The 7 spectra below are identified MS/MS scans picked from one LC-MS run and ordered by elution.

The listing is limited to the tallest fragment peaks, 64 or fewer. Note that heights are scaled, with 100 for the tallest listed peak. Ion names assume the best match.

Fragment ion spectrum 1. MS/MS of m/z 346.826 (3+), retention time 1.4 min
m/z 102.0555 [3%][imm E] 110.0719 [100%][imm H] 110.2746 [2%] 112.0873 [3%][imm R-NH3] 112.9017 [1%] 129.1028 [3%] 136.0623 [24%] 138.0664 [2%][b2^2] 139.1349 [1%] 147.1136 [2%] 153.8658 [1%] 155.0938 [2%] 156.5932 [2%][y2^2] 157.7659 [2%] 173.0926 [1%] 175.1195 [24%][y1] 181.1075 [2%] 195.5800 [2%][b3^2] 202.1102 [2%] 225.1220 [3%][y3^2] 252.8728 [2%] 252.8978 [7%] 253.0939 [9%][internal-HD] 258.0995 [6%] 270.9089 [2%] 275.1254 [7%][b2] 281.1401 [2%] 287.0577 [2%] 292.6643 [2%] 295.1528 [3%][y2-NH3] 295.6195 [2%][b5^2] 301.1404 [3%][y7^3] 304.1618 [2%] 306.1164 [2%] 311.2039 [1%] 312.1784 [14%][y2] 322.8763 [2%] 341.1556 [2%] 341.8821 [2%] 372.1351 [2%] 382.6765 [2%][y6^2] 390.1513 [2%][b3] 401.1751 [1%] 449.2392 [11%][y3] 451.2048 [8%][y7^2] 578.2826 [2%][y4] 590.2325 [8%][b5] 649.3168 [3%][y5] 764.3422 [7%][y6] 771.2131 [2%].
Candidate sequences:
#1 HHDAEHHR: 0.99
Modifications: none; Cleavages seen: 7 of 7

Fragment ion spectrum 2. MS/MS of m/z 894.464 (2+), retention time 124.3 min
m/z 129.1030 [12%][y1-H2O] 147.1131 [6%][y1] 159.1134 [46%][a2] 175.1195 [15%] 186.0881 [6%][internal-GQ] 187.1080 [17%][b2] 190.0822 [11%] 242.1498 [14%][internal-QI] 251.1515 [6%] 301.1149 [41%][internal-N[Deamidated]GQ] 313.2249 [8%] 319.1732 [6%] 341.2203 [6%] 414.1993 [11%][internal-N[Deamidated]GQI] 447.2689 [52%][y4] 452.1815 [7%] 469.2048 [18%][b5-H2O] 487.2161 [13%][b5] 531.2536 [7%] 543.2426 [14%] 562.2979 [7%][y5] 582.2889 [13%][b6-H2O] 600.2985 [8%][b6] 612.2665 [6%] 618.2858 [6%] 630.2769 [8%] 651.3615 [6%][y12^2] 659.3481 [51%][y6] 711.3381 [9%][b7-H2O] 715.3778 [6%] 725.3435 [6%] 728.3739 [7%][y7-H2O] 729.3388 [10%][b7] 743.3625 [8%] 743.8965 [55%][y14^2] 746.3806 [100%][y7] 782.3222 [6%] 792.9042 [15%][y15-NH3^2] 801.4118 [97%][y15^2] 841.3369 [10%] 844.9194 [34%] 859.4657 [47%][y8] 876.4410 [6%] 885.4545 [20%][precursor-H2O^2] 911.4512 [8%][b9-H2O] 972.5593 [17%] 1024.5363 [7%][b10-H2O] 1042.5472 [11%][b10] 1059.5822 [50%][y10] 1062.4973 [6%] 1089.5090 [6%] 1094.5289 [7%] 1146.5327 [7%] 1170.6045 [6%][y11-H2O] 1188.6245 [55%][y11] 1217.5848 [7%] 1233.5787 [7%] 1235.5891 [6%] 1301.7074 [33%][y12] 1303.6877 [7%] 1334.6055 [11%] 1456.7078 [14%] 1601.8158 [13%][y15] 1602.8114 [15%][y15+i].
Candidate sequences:
#1 SVN[Deamidated]GQIESLISPDGSRK: 0.99
Modifications: deamidation on N3; Cleavages seen: 11 of 16

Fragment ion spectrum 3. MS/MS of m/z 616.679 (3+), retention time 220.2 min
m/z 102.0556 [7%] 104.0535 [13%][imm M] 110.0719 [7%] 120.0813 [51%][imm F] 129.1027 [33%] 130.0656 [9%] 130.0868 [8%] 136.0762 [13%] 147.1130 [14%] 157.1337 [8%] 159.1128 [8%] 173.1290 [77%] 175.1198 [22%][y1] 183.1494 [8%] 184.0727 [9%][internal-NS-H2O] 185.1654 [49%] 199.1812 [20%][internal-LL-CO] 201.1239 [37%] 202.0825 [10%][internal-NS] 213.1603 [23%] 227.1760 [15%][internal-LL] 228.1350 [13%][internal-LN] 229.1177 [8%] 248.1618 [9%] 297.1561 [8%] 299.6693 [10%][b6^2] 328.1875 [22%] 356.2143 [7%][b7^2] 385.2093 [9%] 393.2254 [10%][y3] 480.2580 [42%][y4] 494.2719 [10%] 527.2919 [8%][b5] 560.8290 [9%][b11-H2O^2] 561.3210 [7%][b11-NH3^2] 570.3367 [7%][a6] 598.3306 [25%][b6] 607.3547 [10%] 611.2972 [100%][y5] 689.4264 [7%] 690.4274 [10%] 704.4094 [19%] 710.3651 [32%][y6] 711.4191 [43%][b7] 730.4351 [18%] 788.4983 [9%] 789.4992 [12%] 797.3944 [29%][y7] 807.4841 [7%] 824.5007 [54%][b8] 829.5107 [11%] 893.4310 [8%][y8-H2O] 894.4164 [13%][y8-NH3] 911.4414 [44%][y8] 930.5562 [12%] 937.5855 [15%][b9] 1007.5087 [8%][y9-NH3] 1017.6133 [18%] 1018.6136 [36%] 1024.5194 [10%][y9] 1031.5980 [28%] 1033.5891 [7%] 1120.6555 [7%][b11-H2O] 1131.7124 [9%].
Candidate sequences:
#1 KLGNNALLLNSVMSAFR: 0.99
Modifications: none; Cleavages seen: 11 of 16

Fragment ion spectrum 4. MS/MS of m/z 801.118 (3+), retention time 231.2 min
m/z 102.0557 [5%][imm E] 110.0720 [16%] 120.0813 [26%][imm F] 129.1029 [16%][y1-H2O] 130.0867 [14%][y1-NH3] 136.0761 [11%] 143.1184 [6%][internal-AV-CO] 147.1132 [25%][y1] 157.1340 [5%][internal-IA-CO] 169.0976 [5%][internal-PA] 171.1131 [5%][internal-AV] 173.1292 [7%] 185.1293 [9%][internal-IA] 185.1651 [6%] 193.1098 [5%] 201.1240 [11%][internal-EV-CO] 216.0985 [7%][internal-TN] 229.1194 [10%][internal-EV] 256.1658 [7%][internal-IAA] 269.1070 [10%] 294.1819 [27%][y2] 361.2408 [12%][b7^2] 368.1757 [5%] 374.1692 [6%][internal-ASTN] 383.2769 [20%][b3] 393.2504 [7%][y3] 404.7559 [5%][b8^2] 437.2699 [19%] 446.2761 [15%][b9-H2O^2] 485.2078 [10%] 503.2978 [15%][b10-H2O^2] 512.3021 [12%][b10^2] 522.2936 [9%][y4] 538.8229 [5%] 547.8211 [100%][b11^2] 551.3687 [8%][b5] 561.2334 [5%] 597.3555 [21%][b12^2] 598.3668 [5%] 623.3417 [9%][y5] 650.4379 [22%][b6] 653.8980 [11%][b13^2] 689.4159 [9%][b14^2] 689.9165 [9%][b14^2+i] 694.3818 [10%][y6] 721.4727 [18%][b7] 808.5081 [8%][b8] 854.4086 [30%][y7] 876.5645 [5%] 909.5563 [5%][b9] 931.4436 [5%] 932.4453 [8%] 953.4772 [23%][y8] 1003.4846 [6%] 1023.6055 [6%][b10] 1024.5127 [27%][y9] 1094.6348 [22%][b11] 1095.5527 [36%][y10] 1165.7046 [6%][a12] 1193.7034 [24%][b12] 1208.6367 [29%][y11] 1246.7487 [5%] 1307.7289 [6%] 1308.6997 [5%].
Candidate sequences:
#1 RIIPAVASTNAVIAAVC[Carbamidomethyl]ATEVFK: 0.99
Modifications: carbamidomethylation on C17; Cleavages seen: 19 of 22

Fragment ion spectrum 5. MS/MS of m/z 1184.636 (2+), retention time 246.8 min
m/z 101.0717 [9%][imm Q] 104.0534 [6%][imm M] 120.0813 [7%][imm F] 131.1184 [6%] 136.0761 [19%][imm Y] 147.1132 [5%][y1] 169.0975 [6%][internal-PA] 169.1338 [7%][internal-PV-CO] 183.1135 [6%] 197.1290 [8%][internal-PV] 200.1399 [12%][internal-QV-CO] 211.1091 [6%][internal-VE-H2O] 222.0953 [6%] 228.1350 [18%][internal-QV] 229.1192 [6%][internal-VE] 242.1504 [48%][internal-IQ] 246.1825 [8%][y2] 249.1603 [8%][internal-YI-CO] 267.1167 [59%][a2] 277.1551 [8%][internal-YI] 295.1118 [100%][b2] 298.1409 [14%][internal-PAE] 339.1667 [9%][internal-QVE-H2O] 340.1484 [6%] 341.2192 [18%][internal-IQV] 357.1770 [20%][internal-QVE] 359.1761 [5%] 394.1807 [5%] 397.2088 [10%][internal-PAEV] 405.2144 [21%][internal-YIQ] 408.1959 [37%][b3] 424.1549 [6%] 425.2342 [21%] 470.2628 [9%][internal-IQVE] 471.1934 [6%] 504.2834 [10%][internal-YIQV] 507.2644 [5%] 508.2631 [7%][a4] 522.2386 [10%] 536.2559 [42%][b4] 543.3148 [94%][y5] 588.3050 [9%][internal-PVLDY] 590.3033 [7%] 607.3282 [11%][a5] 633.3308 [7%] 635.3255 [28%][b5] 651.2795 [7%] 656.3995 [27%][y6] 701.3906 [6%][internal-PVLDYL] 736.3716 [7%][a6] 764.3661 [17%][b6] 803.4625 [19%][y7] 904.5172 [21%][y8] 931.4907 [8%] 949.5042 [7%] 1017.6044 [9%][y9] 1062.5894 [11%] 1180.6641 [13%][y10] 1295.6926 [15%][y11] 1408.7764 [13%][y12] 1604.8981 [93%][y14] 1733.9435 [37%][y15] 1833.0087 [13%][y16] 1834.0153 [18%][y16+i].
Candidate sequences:
#1 MYIQVEPVLDYLTFLPAEVK: 0.99
Modifications: none; Cleavages seen: 15 of 19

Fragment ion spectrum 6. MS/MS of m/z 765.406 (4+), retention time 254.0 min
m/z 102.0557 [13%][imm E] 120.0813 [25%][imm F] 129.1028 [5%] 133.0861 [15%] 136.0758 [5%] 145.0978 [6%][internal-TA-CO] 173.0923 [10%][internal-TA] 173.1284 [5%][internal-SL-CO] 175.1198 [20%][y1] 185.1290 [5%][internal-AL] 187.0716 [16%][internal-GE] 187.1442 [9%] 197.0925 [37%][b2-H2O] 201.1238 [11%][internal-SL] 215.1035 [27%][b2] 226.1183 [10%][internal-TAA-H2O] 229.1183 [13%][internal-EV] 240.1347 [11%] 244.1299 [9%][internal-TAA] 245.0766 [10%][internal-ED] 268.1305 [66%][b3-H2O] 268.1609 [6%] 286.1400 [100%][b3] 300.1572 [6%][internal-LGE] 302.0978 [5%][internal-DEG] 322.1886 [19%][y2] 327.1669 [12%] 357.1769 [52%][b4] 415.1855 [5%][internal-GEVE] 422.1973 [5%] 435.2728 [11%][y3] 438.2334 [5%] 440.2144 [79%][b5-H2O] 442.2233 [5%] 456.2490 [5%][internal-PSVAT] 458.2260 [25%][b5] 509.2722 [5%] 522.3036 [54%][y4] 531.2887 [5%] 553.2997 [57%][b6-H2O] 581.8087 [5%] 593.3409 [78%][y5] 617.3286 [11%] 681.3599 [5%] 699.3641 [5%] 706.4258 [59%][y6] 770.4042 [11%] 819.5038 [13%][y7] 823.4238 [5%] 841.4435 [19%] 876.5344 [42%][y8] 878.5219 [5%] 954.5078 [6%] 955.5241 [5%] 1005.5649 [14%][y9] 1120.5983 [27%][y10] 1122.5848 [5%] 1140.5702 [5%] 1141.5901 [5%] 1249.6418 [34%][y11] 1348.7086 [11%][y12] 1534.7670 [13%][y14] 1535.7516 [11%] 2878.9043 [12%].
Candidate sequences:
#1 [Acetyl]-ATAATIPSVATATAAALGEVEDEGLLASLFR: 0.99
Modifications: acetylation on the N-terminus; Cleavages seen: 17 of 30

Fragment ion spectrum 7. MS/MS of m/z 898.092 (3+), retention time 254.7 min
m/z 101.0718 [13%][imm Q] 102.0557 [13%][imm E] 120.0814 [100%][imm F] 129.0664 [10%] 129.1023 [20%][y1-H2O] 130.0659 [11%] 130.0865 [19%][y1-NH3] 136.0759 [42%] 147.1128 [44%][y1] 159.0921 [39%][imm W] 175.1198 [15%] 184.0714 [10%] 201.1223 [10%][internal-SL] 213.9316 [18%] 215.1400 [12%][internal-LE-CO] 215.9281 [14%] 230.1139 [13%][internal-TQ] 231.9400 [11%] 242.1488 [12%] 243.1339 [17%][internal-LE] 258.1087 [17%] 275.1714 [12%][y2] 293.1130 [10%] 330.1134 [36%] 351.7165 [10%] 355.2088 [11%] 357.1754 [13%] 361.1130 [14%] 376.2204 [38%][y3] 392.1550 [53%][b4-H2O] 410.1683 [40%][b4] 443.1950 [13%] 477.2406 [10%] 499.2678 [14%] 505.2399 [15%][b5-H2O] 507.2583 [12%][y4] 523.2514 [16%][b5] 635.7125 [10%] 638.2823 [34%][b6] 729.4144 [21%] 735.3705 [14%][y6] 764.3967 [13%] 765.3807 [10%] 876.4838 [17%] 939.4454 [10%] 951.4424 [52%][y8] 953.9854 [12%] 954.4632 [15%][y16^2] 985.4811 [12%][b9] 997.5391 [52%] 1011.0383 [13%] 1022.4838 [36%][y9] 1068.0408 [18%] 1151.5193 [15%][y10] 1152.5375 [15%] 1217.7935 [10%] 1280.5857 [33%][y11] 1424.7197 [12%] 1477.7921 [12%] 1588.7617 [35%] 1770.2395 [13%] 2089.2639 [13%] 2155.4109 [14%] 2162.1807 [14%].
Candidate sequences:
#1 [Gln->pyro-Glu]-QPNSLDFVTQWLEEASEDLMTQK: 0.99
Modifications: cyclisation to pyroglutamate on the N-terminus; Cleavages seen: 14 of 22

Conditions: Sample source (organism): Homo sapiens. Sample details: material: cell line; strain: TOV112D. Digestion of the proteins employed trypsin. These are HCD spectra.